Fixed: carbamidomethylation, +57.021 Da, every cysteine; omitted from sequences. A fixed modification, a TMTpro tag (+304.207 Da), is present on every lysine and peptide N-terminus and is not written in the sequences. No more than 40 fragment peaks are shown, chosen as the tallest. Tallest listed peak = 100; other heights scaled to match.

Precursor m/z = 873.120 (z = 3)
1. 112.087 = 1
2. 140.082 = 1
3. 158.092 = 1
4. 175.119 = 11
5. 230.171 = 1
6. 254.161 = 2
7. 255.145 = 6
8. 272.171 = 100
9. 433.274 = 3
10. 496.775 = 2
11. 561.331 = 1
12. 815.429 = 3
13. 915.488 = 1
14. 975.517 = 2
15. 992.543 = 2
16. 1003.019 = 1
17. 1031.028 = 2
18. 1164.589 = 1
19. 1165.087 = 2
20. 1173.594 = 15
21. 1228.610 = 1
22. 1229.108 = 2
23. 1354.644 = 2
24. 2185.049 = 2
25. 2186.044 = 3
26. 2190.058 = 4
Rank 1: QQTSSRPPASVGELSSSGLGDPR (confidence 90%)
Monoisotopic mass: 2616.3428 Da | Intensity explained: 89% | Backbone bonds with an ion: 8 of 22 | Organism: Homo sapiens | Observed mass: 2616.338 Da | Order not shown by the fragments: T3-R6, P7-E13, L14-S15, S16-G18, L19-D21
Peak assignments: 175.119 y1; 272.171 y2; 433.274 b1; 561.331 b2; 992.543 b6; 496.775 b6++; 815.429 b13++; 915.488 b15++; 1031.028 b18++; 1173.594 b21++; 158.092 y1-NH3; 254.161 y2-H2O; 255.145 y2-NH3; 975.517 b6-NH3; 1164.589 b21-H2O++; 1165.087 b21-NH3++; 112.087 imm R-NH3

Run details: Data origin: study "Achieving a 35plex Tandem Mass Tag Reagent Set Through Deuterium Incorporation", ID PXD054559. The sample analysed here came from Homo sapiens. Sample details: material: cells. The sample was digested using trypsin. The fragmentation method was HCD.